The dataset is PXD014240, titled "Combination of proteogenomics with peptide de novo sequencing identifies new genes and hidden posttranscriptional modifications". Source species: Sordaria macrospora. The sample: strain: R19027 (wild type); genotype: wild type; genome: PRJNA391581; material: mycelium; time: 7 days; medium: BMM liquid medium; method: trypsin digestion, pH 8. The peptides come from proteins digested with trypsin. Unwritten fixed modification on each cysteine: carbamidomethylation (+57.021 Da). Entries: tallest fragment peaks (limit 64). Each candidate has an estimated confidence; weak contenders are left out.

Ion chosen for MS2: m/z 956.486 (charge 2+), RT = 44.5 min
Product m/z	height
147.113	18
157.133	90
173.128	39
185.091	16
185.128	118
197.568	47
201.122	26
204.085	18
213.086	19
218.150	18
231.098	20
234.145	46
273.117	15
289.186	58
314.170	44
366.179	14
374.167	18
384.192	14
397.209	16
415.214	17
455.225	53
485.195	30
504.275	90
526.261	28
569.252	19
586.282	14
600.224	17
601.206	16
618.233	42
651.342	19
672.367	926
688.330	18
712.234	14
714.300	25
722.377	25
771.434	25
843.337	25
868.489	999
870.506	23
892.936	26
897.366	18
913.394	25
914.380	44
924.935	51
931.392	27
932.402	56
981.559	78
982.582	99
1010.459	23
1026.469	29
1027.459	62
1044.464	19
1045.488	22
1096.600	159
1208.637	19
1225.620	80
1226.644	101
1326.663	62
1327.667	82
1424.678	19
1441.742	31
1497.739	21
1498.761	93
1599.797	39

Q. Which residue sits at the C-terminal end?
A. It is lysine (K).

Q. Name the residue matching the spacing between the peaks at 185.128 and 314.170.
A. Peak-to-peak difference 129.042; matches glutamate (E), residue mass 129.043.

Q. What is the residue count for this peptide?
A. It contains 19 residues.

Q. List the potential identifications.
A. ALETGNTEDIPVPASQAAK
ID confidence: 99%

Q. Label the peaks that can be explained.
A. [(868.489, "y9"), (672.367, "y7"), (1096.600, "y11"), (185.128, "b2"), (504.275, "y5"), (157.133, "a2"), (1327.667, "y13 13C"), (1225.620, "y12"), (981.559, "y10"), (1027.459, "b10-NH3"), (1326.663, "y13"), (289.186, "y3"), (455.225, "int(PASQA)"), (914.380, "b9-NH3"), (314.170, "b3"), (1026.469, "b10-H2O"), (526.261, "int(PASQAA)"), (931.392, "b9"), (201.122, "y2-NH3"), (771.434, "y8"), (913.394, "b9-H2O"), (1497.739, "y15"), (231.098, "int(ET)"), (213.086, "int(ET-H2O)"), (1044.464, "b10"), (569.252, "b6-NH3"), (1208.637, "y12-NH3"), (147.113, "y1"), (218.150, "y2"), (374.167, "int(TGNT)"), (415.214, "b4"), (397.209, "b4-H2O"), (273.117, "int(TGN)"), (586.282, "b6")]

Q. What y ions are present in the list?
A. y1, y2, y3, y5, y7, y8, y9, y10, y11, y12, y13 and y15.

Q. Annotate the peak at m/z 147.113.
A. The annotation at m/z 147.113 is y1, which stands for the last residue (K), charge 1+.

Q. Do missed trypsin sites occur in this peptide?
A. No site was missed.

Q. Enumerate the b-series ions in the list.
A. b2, b3, b4, b6, b9 and b10.